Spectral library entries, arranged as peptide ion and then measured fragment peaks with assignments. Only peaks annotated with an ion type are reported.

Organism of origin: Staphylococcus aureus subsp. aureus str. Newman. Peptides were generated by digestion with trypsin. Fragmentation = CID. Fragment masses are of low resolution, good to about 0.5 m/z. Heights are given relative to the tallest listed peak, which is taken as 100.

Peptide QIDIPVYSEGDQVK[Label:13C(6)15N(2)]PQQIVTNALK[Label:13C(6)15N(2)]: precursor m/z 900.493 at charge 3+
470.43	4 (b4)
742.15	2 (y13²⁺)
744.23	14 (y20³⁺)
811.58	4 (b7-H2O)
828.13	4 (y15²⁺)
1017.71	12 (y18²⁺)
1027.67	5 (b9-H2O)
1028.76	2 (b9-H2O M+1)
1067.47	3 (y19²⁺)
1115.64	100 (y20²⁺)
1119.88	8 (y10)
1120.76	1 (y10 M+1)
1199.83	3 (b11-H2O)
1229.75	29 (y22²⁺)
1426.81	2 (b13-H2O)
Conf.: very high